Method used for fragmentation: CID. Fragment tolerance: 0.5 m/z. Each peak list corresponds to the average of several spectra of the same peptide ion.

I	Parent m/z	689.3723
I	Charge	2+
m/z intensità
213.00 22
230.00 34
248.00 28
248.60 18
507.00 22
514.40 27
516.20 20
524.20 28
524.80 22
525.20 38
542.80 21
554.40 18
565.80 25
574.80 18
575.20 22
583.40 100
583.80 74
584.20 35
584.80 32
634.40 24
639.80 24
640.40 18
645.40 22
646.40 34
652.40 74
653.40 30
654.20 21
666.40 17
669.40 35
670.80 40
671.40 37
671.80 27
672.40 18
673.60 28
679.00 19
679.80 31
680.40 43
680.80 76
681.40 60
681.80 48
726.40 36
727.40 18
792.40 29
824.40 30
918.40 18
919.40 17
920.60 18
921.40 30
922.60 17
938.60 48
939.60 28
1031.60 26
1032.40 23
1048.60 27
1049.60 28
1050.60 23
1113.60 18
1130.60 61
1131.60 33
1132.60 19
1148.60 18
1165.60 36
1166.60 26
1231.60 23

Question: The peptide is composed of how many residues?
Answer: 12 residues long.

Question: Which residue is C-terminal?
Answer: K = lysine.

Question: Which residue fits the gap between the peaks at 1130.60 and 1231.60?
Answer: The step is 101.00; threonine (T) has residue mass 101.05 and matches it.

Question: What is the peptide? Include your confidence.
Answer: VIVQNGDKFETK
Confidence: 99%

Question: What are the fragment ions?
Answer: 524.20 (y4), 554.40 (b5), 565.80 (b10++), 583.40 (y10++), 634.40 (y5-H2O), 639.80 (y11++), 652.40 (y5), 653.40 (y5 M+1), 680.40 (precursor-H2O++), 726.40 (b7), 727.40 (b7 M+1), 824.40 (y7), 921.40 (y8-NH3), 922.60 (y8-NH3 M+1), 938.60 (y8), 939.60 (y8 M+1), 1113.60 (b10-NH3), 1130.60 (b10), 1131.60 (b10 M+1), 1148.60 (y10-NH3), 1165.60 (y10), 1166.60 (y10 M+1), 1231.60 (b11)

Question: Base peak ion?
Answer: Ion y10++ is the peak at m/z 583.40: the last 10 residues (VQNGDKFETK), charge 2+.

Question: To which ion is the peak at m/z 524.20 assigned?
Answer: m/z 524.20 is identified as y4, representing the last 4 residues (FETK), charge 1+.

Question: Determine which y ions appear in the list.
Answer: y4, y5, y7, y8, y10 and y11.

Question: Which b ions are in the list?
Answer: b5, b7, b10 and b11.